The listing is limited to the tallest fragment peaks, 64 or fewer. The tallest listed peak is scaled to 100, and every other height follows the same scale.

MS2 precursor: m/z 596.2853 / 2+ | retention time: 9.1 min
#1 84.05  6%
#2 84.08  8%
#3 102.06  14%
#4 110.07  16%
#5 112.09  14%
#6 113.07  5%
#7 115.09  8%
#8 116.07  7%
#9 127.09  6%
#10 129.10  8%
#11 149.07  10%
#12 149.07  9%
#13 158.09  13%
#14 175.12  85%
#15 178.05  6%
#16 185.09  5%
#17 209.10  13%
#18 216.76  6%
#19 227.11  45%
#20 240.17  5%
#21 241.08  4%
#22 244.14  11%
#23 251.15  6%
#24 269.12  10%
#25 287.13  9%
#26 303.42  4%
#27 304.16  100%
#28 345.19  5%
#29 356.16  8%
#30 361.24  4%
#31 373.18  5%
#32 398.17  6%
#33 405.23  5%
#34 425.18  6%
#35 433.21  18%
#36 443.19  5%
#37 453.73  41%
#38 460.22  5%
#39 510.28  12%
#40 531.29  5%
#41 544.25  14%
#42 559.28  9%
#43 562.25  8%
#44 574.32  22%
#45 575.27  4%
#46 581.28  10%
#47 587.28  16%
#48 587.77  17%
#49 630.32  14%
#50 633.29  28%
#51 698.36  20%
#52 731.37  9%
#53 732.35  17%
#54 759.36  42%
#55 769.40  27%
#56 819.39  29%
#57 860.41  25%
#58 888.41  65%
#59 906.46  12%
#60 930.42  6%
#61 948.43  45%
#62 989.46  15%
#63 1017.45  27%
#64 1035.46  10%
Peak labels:
y1 +R 175.12
y2 +E 304.16
y3 +E 433.21
y4 +E 562.25
y5 +A 633.29
y6 +V 732.35
y7 +S 819.39
y8 +E 948.43
b2 +SR 244.14
b3 +E 373.18
b4 +S 460.22
b5 +V 559.28
b6 +A 630.32
b7 +E 759.36
b8 +E 888.41
b9 +E 1017.45
y1-NH3 158.09
y2-NH3 287.13
y8-H2O 930.42
y9-NH3++ 544.25
b2-NH3 227.11
b3-NH3 356.16
b4-NH3 443.19
a3 345.19
a5 531.29
a7 731.37
a8 860.41
a9 989.46
precursor-H2O++ 587.28
precursor-NH3++ 587.77
imm. E-H2O 84.05
imm. E 102.06
imm. R-NH3 112.09
Candidate: SRESVAEEER - 0.99
Mods: none
Formula: C46H78N16O21
Calculated monoisotopic mass: 1190.5527 Da
Error: +2.8 ppm
Explained intensity: 70%
From protein: Dihydrolipoamide acetyltransferase component of pyruvate dehydrogenase complex (NITINOP_0947, A0A0S4KWC8)
Species: Candidatus Nitrospira
Neutral mass: 1190.556 Da

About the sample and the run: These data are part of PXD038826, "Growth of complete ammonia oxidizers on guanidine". Sample organism: Candidatus Nitrospira inopinata. enzyme=trypsin. Setup: Q Exactive HF, HCD.